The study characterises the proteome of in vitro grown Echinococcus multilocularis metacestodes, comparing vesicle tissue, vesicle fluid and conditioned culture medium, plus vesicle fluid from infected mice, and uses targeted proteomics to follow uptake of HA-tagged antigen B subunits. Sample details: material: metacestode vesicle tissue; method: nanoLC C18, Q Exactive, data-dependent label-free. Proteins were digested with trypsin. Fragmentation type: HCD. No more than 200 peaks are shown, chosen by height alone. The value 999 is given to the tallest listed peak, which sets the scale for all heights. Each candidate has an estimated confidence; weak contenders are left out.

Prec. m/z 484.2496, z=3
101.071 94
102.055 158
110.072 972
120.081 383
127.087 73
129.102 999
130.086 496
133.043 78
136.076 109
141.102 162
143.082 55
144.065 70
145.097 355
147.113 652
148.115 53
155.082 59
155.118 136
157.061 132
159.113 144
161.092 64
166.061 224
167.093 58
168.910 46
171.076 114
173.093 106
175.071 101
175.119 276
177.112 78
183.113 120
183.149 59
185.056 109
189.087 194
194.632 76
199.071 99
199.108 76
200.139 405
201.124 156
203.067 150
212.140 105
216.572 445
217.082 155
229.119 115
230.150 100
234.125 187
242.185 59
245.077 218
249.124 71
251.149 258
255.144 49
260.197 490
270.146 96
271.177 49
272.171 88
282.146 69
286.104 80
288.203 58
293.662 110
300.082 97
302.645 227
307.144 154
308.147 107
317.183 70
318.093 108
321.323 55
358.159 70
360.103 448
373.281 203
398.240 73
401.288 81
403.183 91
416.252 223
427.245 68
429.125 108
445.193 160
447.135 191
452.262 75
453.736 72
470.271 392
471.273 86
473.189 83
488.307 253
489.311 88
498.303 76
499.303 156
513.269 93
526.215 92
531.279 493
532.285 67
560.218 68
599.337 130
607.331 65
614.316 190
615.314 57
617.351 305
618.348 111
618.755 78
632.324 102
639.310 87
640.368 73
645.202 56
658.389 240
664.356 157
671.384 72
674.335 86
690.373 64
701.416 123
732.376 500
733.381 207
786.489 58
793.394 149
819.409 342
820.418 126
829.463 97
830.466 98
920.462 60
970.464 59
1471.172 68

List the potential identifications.
* KTSVDTSDEDILK	99%

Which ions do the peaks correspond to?
mz,ion
129.102,y1-H2O
147.113,y1
732.376,y6
130.086,y1-NH3
531.279,b5
260.197,y2
360.103,int. DED
819.409,y7
617.351,y5
488.307,y4
416.252,b4
733.381,y6 13C
373.281,y3
447.135,int. SDED
614.316,b6-H2O
102.055,immonium E
599.337,y5-H2O
820.418,y7 13C
618.348,y5 13C
212.140,b2-H2O
632.324,b6
230.150,b2
513.269,b5-H2O
403.183,int. TSVD
489.311,y4 13C
473.189,int. DEDI
398.240,b4-H2O
317.183,b3
358.159,int. EDI
532.285,b5 13C
920.462,y8
242.185,y2-H2O
148.115,y1 13C
Probable second peptide in the scan: NIDSDLEGHPTPR [z=3] - y1 175.119, y2 272.171, y4 470.271, y5 607.331, y6 664.356, y7 793.394